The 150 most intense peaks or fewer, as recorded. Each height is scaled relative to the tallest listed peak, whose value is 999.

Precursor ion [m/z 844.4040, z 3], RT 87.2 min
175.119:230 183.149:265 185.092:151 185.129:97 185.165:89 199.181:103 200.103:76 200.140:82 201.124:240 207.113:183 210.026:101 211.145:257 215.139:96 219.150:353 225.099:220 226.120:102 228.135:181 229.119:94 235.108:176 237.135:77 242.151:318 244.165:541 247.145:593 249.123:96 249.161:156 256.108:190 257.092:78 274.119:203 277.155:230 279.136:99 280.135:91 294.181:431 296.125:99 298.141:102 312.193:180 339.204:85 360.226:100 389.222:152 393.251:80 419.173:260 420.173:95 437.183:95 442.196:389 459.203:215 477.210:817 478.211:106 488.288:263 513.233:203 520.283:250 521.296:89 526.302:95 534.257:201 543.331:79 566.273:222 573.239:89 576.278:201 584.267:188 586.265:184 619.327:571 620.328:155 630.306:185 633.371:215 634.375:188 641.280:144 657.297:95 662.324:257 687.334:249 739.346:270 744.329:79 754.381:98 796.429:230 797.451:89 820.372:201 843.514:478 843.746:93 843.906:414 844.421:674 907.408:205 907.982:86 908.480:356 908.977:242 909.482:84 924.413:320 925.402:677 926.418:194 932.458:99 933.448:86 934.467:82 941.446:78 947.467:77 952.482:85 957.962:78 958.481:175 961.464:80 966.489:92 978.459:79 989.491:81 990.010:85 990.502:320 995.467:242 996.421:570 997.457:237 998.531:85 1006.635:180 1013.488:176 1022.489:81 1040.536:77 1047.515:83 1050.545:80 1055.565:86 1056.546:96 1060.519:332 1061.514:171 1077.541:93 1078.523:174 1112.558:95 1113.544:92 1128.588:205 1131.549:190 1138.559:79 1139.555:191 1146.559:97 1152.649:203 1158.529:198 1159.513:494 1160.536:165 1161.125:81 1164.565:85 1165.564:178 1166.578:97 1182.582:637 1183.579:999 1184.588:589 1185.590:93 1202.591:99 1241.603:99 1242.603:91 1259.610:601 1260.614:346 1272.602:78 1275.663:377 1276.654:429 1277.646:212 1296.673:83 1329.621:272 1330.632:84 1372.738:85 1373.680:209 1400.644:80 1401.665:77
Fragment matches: int. AAG 200.103, a2+ 219.150, y2-H2O+ 235.108, int. AGL 242.151, b2+ 247.145, b3+ 360.226, int. FLQ 389.222, int. PSEQ 442.196, y4-H2O+ 459.203, y4+ 477.210, y4+ M+1 478.211, b4+ 488.288, int. PSEQA 513.233, y5+ 576.278, int. PSEQAA 584.267, b5+ 619.327, b5+ M+1 620.328, y6+ 739.346, y8-H2O+ 907.408, y8+ 925.402, b8+ 932.458, b9+ 1060.519, b9+ M+1 1061.514, b10-H2O+ 1113.544, b10+ 1131.549, y10+ 1159.513, b22++ 1183.579, b11+ 1202.591, b12-H2O+ 1241.603, b12-H2O+ M+1 1242.603, b12+ 1259.610, b12+ M+1 1260.614, y11+ 1272.602, y12+ 1329.621, y12+ M+1 1330.632, y13+ 1400.644
Top candidate: VFLQMPSEQAAGLYAGQ[+0.9840]YVHSSF (prob. 0.80) or VFLQMPSEQAAGLYAGQYVHSSF via the M+1 peak (prob. 0.15)
A deamidated peptide is hard to tell from a heavier isotope of the unmodified one.
Protein: Collagen alpha-1(VIII) chain (COL8A1, P27658); Taxon: Homo sapiens; Neutral mass: 2530.190 Da

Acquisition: The sample analysed here came from Homo sapiens. Sample details: material: lung tissue; clinical group: adjacent non-malignant lung tissue; method: nanoLC-MS/MS, Q Exactive Plus, data-dependent, label-free. The peptide ions were fragmented by HCD.